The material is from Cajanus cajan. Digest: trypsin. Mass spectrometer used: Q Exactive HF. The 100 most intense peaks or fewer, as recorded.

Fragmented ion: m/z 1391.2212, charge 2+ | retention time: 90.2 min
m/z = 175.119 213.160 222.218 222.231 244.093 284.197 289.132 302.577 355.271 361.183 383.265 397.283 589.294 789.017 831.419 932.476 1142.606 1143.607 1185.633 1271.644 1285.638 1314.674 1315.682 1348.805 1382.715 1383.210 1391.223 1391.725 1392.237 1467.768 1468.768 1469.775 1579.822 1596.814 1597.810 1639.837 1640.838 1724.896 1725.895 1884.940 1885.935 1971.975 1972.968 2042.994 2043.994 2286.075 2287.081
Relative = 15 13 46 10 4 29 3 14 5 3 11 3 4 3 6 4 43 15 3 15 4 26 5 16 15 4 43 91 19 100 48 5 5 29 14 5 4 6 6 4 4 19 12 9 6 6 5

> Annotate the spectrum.
175.119 (y1 +R), 361.183 (y3 +AD), 589.294 (y5 +EV), 831.419 (y7 +LE), 932.476 (y8 +T), 1142.606 (y10 +PL), 1271.644 (y11 +E), 1467.768 (y13 +PV), 1596.814 (y14 +E), 1724.896 (y15 +K), 1884.940 (y16 +C(cam)), 1971.975 (y17 +S), 2042.994 (y18 +A), 2286.075 (y20 +NE), 213.160 (b2 +VL), 284.197 (b3 +A), 383.265 (b4 +V), 1185.633 (b11), 1314.674 (b12 +E), 1639.837 (b15 +PVE), 355.271 (a4), 1382.715 (p-NH3^2), 1391.223 (p^2), 244.093 (NE internal), 289.132 (C(cam)K internal), 397.283 (LAVL internal), 1143.607 (y10 isotope), 1315.682 (b12 isotope), 1383.210 (p-NH3^2 isotope), 1391.725 (p^2 isotope), 1392.237 (p^2 2nd isotope), 1468.768 (y13 isotope), 1469.775 (y13 2nd isotope), 1597.810 (y14 isotope), 1640.838 (b15 isotope), 1725.895 (y15 isotope), 1885.935 (y16 isotope), 1972.968 (y17 isotope), 2043.994 (y18 isotope), 2287.081 (y20 isotope)

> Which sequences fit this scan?
VLAVLNEASC(cam)KEPVEPLTLEEVADR
Chance of being right: 99%